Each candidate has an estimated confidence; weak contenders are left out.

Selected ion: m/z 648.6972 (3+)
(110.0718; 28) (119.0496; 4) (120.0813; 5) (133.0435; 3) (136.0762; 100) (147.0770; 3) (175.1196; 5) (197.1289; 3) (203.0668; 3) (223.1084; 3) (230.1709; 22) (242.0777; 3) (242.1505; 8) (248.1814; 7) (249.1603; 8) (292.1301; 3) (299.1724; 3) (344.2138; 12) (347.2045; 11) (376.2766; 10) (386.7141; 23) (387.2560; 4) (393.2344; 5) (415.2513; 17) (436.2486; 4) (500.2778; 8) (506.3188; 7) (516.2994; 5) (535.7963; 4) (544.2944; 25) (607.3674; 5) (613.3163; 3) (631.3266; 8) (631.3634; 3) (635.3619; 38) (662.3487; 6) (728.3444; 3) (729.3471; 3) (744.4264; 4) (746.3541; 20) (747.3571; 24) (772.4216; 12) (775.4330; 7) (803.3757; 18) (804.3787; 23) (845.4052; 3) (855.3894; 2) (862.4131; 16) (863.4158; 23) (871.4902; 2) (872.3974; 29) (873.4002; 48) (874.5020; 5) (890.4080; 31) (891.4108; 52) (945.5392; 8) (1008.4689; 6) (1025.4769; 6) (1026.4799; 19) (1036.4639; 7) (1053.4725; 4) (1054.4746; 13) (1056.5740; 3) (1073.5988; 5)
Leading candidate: (tmt)-YLEHVQAVITVN(deam)ATR (secure, 99%)
Calculated monoisotopic mass: 1943.0679 Da
Bond coverage: 11 of 14
Organism: Mus musculus
Observed mass: 1943.070 Da
Order taken from the database: T10-N12, A13-T14
Peak annotations: immonium H at 110.0718; immonium Y at 136.0762; y1 at 175.1196; y4-NH3++ at 223.1084; cleaved tag at 230.1709; int VQA at 299.1724; y3 at 347.2045; b4++ at 386.7141; b1 at 393.2344; b5++ at 436.2486; b6++ at 500.2778; b2 at 506.3188; b7++ at 535.7963; a3 at 607.3674; b3 at 635.3619; y6 at 662.3487; a4 at 744.4264; b4 at 772.4216; y7 at 775.4330; b5 at 871.4902; y8 at 874.5020; y9 at 945.5392; y10-NH3 at 1056.5740; y10 at 1073.5988

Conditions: The sample was sourced from Mus musculus. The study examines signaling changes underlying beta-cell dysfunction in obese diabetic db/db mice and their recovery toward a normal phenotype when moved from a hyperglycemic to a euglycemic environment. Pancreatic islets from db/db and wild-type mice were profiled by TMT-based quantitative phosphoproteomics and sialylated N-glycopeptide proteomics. Recorded for this sample: strain: C57BL/6J; material: pancreatic islets.